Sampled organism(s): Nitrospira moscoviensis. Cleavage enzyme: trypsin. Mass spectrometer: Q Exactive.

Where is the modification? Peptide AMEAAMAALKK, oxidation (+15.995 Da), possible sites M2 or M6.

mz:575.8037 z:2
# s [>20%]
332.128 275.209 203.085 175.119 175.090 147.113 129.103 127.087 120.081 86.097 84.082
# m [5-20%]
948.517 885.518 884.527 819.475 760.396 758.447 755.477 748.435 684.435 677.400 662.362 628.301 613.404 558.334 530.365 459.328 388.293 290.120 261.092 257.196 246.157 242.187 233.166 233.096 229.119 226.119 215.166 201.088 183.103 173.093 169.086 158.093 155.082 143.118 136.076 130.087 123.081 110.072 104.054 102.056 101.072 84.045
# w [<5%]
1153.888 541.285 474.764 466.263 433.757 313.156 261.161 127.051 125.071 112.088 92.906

The evidence from b2 at 203.085, b3 at 332.128 and y8 at 819.475 fits M6 and not M2. Site assignment: M6 (AMEAAM[Oxidation]AALKK).

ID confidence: confident, 99%
Fragment assignments:
84.045 imm. E-H2O
84.082 imm. K-NH3
86.097 imm. L/I
102.056 imm. E
104.054 imm. M
129.103 y1-H2O
130.087 y1-NH3
147.113 y1
175.090 a2
203.085 b2
257.196 y2-H2O
275.209 y2
332.128 b3
388.293 y3
459.328 y4
474.764 y9^2
530.365 y5
613.404 y6-CH4SO
677.400 y6
748.435 y7
755.477 y8-CH4SO
819.475 y8
948.517 y9